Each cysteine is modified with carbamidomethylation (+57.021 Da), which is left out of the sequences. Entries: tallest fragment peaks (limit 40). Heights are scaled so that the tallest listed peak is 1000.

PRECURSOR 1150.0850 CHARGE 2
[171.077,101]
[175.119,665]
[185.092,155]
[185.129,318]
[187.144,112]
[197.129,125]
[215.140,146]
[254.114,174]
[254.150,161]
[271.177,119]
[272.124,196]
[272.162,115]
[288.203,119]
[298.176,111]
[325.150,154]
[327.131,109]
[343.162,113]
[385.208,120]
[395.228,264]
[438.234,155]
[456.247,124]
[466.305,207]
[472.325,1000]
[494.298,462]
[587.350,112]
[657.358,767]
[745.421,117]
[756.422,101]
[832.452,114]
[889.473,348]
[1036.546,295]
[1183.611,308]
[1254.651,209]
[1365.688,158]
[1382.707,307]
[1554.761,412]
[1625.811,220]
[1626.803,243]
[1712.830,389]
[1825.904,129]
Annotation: 175.12 (y1 +R) | 288.20 (y2 +L) | 472.33 (y4 +AI) | 832.45 (y8) | 889.47 (y9 +G) | 1036.55 (y10 +F) | 1183.61 (y11 +F) | 1254.65 (y12 +A) | 1382.71 (y13 +Q) | 1625.81 (y16 +AGD) | 1825.90 (y18 +LS) | 185.13 (b2 +LA) | 272.16 (b3 +S) | 587.35 (b6 +TTL) | 745.42 (b8 +SA) | 1554.76 (b16) | 1712.83 (b18 +GT) | 271.18 (y2-NH3) | 1365.69 (y13-NH3) | 254.15 (b3-H2O) | 456.25 (b5-H2O) | 187.14 (internal TL-CO) | 197.13 (internal TL-H2O) | 215.14 (internal TL) | 1626.80 (y16 13C)
Assignment: LASTTLSAGDQAFFGSGTDAILR
Est. probability: 99%
Elemental formula: C100H159N27O35; Calculated monoisotopic mass: 2298.1492 Da; Bonds covered: 17 of 22; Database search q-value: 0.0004; Neutral mass: 2298.155 Da

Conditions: The analysed material came from Chlamydomonas reinhardtii. The protein sample was treated with trypsin for digestion. Fragment spectra were generated by HCD and measured on Q Exactive HF.